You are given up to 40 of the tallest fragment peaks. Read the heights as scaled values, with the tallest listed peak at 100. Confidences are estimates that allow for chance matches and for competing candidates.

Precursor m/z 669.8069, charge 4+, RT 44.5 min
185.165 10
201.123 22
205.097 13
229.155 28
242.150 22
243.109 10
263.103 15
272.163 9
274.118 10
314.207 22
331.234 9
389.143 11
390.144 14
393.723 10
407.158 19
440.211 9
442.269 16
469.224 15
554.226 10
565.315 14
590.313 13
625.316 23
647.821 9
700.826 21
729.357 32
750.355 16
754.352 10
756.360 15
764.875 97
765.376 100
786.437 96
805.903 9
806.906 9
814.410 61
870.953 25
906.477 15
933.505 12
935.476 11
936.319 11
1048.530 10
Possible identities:
#1 GGQM(ox)QC(cam)EELVAYLRDESEFRDK, 0.90
Mods: oxidation on M4 and carbamidomethylation on C6
Molecular formula: C111H174N32O41S2
Calculated monoisotopic mass: 2675.1956 Da
Cleavages seen: 9 of 21
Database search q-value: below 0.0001
Source protein: Integrin alpha-V (Itgav, P43406)
Protein positions: 560-581
Residues whose order the peaks leave open: G1-Q3, Q5-E7, L13-E18, F19-K22
Peak annotations: 243.109: b3+; 390.144: b4+; 565.315: y4+; 647.821: y10++; 729.357: y11++; 756.360: y12-NH3++; 764.875: y12++; 765.376: y12++ isotope; 805.903: y13-NH3++; 814.410: y13++; 870.953: y14++; 935.476: y15++; 936.319: b8+

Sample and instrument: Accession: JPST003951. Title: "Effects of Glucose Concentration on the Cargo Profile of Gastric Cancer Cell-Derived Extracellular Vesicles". The sample was taken from Mus musculus. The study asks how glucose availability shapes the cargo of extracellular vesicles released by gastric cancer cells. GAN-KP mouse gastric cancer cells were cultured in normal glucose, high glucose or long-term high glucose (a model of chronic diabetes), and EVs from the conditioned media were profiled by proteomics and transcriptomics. Experimental condition: strain: GAN-KP gastric cancer cells; material: extracellular vesicles from conditioned medium. Enzyme: trypsin. The instrument in this experiment was Q Exactive.